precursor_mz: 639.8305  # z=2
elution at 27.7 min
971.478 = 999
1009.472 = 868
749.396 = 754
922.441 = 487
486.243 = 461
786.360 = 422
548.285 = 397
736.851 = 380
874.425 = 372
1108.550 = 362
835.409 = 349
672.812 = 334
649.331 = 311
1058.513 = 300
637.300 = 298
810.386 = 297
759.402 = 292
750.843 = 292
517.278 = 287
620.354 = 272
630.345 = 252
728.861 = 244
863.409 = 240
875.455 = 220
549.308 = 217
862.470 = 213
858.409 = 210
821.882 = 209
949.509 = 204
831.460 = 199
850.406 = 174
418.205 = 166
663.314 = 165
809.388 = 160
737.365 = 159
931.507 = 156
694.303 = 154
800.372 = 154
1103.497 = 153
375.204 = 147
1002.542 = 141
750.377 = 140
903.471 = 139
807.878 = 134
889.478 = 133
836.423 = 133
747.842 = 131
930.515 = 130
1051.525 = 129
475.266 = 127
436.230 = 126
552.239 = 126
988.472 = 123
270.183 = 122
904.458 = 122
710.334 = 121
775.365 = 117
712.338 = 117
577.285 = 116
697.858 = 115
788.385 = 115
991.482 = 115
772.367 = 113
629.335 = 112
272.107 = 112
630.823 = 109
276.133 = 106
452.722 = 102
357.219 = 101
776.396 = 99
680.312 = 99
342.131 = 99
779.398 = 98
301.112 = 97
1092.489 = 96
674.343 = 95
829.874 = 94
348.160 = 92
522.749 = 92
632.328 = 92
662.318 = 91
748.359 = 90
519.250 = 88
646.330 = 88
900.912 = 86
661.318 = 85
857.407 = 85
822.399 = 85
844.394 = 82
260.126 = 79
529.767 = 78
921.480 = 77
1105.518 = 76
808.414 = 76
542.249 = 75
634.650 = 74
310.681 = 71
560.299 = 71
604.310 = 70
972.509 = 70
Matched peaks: 548.285: y4; 649.331: y5; 835.409: y6; 418.205: y6++; 922.441: y7; 1009.472: y8; 1108.550: y9; 604.310: y10++; 270.183: b3; 357.219: b4; 452.722: y7-H2O++; 991.482: y8-H2O; 630.823: precursor-H2O++
Leading candidate: AVVSSWTPFER, 99%
Formula: C59H87N15O17; Calculated monoisotopic mass: 1277.6404 Da; Share of listed intensity explained: 19%; Cleavages seen: 7 of 10; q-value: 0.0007; Organism: Myxococcus xanthus; Measured neutral mass: 1277.646 Da
Probably mixed in: HLGQLAELSPDELVQDR [z=3] - 436.230: b4; 620.354: b6; 749.396: b7; 759.402: y6; 874.425: y7; 949.509: b9; 971.478: y8; 1058.513: y9

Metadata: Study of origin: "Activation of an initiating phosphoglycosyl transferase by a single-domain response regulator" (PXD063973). The sample derives from Myxococcus xanthus DK 1622. Experimental condition: strain: DK1622 background; material: cells. Proteolytic enzyme: trypsin. Note that the data were acquired on Orbitrap Exploris 480 with HCD fragmentation.